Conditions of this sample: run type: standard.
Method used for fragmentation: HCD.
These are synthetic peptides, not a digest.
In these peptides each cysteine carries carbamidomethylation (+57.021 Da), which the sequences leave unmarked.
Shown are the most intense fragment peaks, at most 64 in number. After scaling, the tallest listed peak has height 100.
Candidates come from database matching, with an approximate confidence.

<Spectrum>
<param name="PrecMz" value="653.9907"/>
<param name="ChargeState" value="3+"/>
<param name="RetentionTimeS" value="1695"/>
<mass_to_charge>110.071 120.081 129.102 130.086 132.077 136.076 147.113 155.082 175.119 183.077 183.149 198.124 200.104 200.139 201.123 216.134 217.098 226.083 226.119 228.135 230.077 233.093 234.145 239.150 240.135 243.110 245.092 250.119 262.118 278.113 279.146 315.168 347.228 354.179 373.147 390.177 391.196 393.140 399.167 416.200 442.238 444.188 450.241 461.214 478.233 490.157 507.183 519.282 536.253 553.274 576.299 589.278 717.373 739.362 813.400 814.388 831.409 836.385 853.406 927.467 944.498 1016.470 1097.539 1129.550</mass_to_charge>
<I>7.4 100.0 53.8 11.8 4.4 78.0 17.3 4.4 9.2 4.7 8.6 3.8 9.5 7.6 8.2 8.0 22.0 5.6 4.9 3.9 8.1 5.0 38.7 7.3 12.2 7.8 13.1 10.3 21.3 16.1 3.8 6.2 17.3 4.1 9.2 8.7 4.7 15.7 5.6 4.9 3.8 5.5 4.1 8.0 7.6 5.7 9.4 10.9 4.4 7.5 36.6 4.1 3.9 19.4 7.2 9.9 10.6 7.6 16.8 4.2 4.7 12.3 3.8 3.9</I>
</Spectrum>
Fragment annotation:
- 147.11: y1+ +K
- 234.15: y2+ +S
- 347.23: y3+ +I
- 519.28: y5+ +GD
- 576.30: y6+ +G
- 739.36: y7+ +Y
- 853.41: y8+ +N
- 1016.47: y9+ +Y
- 1129.55: y10+ +I
- 262.12: b2+ +FN
- 390.18: b3+ +Q
- 461.21: b4+ +A
- 589.28: b5+ +Q
- 717.37: b6+ +K
- 831.41: b7+ +N
- 944.50: b8+ +I
- 129.10: y1-H2O+
- 130.09: y1-NH3+
- 216.13: y2-H2O+
- 836.39: y8-NH3+
- 245.09: b2-NH3+
- 373.15: b3-NH3+
- 444.19: b4-NH3+
- 813.40: b7-H2O+
- 814.39: b7-NH3+
- 927.47: b8-NH3+
- 200.10: int QA
- 200.14: int NI-CO
- 201.12: int IS
- 228.14: int NI
- 230.08: int GGD
- 243.11: int NQ
- 250.12: int YN-CO
- 278.11: int YN
- 391.20: int NIY
- 393.14: int YGGD
- 442.24: int AQKN
- 120.08: F immonium
- 136.08: Y immonium
Matches:
1. FNQAQKNIYNYGGDISK (99%)
Modified residues: none; Elemental formula: C87H130N24O28; Monoisotopic mass: 1958.9486 Da; Error: +0.8 ppm; Matched intensity: 79%; Neutral mass: 1958.950 Da; Residues whose order the peaks leave open: F1-N2, G13-D14